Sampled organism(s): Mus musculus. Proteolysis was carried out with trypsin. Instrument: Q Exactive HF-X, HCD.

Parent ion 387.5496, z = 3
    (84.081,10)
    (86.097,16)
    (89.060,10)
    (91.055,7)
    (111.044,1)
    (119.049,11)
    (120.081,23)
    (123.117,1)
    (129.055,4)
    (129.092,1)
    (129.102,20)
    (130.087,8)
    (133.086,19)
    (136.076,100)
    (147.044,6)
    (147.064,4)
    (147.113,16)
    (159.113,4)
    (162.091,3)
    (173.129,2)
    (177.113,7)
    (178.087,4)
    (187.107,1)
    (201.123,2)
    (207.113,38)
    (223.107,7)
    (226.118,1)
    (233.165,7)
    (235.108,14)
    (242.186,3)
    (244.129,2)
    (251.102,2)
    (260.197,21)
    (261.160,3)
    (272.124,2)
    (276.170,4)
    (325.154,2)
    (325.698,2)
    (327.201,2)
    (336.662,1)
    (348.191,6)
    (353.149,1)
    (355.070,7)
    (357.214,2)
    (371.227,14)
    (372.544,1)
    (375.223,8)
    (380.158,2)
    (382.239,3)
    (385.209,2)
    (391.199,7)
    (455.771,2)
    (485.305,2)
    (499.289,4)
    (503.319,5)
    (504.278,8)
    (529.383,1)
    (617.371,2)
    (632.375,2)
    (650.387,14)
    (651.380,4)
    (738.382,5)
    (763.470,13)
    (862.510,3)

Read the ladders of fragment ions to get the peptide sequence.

The precursor has m/z 387.5496 and charge 3+, which gives a neutral mass of 1159.627 Da.

With water plus a proton (19.018) as the starting point, the y ladder from the C-terminus reads:
y1 147.113: +128.095 = K
y2 260.197: +113.084 = L/I
y3 375.223: +115.026 = D
y4 503.319: +128.096 = K
y5 650.387: +147.068 = F
y6 763.470: +113.083 = L/I
What is left from the last y ion to MH+: 397.16 = an unread stretch

From these steps alone: [gap 397.16]LFKDLK. L is written for L/I.

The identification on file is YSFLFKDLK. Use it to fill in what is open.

The gap of 397.16 is YSF, calculated 397.164.
The peptide's calculated mass is 1159.628 Da.

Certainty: very strong
Matched peaks:
immonium K-NH3	84.081
immonium L/I	86.097
immonium F	120.081
y1-H2O	129.102
y1-NH3	130.087
immonium Y	136.076
y1	147.113
int. SF-CO	207.113
a2	223.107
int. FL-CO	233.165
int. SF	235.108
y2-H2O	242.186
int. KD	244.129
b2	251.102
y2	260.197
int. FL	261.160
int. FK	276.170
y5^2	325.698
int. SFL	348.191
y3-H2O	357.214
y3	375.223
b3-H2O	380.158
y6^2	382.239
int. FKD	391.199
y7^2	455.771
y4-H2O	485.305
y8^2	499.289
y4	503.319
int. LFKD	504.278
y5-H2O	632.375
y5	650.387
y6	763.470